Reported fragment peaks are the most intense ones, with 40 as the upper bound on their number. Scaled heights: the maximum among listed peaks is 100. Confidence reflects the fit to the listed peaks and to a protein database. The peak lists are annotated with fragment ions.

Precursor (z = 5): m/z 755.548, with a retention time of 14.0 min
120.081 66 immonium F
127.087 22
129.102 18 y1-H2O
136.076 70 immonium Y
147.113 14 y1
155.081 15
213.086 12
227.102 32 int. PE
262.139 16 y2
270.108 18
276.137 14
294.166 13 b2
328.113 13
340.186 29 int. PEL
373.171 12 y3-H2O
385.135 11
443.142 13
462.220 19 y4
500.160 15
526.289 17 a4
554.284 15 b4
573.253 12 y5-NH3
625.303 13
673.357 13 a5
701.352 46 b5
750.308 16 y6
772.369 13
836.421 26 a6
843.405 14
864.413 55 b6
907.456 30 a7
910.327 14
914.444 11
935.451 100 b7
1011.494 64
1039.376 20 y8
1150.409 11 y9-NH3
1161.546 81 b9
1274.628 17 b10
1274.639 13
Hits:
#1 RHPYFYAPELLYYANKYNGVFQEC[+57.0215]C[+57.0215]QAEDK: 90%
Formula: C172H241N43O50S2
Calculated monoisotopic mass: 3772.7079 Da
Order not fixed by the main ion series: R1-H2, P3-Y4, P8-E9, L11-Q22, E23-C24, C25-Q26, A27-E28

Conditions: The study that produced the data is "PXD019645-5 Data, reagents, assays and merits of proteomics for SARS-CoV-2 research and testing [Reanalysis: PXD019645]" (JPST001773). Proteins were cut into peptides with trypsin. Recorded on Orbitrap Fusion Lumos.